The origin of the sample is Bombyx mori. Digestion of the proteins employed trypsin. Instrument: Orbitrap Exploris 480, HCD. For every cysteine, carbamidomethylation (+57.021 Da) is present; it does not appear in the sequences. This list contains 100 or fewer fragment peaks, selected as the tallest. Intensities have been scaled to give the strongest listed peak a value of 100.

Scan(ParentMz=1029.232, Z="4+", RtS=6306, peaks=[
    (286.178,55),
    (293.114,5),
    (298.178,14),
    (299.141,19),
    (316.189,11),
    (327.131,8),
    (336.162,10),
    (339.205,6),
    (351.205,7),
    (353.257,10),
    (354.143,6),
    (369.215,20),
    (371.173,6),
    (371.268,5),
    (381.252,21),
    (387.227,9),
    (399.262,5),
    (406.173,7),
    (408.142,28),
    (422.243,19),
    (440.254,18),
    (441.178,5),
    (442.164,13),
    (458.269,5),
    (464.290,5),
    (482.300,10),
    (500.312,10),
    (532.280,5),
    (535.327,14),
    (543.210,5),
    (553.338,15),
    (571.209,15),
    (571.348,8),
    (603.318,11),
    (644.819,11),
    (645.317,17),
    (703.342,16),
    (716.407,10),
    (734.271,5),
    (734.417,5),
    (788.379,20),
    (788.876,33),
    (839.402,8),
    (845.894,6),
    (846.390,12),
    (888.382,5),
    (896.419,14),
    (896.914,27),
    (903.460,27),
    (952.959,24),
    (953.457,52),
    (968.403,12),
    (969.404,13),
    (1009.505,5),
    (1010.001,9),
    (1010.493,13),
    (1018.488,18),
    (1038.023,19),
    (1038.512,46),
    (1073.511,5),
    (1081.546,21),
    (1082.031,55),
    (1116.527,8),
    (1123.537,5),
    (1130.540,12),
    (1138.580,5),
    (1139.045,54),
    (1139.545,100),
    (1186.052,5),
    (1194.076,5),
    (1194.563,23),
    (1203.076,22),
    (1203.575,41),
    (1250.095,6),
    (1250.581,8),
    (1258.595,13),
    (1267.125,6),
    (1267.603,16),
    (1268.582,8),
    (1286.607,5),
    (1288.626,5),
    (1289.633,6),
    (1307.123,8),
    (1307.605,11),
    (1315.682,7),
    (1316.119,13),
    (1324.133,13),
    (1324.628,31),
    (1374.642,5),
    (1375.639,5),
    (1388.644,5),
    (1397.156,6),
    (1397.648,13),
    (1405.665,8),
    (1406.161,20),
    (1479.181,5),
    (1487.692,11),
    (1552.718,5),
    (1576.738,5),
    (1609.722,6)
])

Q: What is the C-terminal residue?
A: That is arginine (R).

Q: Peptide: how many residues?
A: Length: 36 residues.

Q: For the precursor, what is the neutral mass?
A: The m/z less the proton mass (1.00728), all multiplied by 4, is 4112.899 Da.

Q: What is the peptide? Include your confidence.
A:
  ALTITAYYDEYYNQQNSGILTDATDRN[+0.9840]DLSPNSETR (confidence 0.95)

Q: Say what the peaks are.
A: 286.178: b_3+; 293.114: EY internal; 298.178: LSP internal; 299.141: SPN internal; 316.189: TIT internal; 336.162: TAY internal; 371.173: NQQ internal; 371.268: a_4+; 381.252: b_4-H2O+; 387.227: TITA internal; 399.262: b_4+; 408.142: YDE internal; 442.164: YYD internal; 482.300: b_5-H2O+; 500.312: b_5+; 553.338: b_6-H2O+; 571.209: YYDE internal; 571.348: b_6+; 645.317: y_11++; 703.342: y_6+; 716.407: b_7-H2O+; 734.417: b_7+; 788.876: y_14++; 846.390: y_15++; 896.914: y_16++; 903.460: y_8+; 953.457: y_17++; 1010.001: y_18++; 1018.488: y_9+; 1038.512: y_19++; 1073.511: y_20-NH3++; 1082.031: y_20++; 1123.537: b_10-H2O+; 1130.540: y_21-NH3++; 1139.045: y_21++; 1139.545: y_21++ isotope; 1194.076: y_22-H2O++; 1194.563: y_22-NH3++; 1203.076: y_22++; 1203.575: y_22++ isotope; 1258.595: y_23-NH3++; 1267.125: y_23++; 1286.607: b_11-H2O+; 1289.633: y_11+; 1324.133: y_24++; 1324.628: y_24++ isotope; 1397.156: y_25-NH3++; 1397.648: y_25-NH3++ isotope; 1405.665: y_25++; 1406.161: y_25++ isotope; 1487.692: y_13-H2O+; 1576.738: y_14+

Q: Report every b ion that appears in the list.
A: b3, b4, b5, b6 and b7.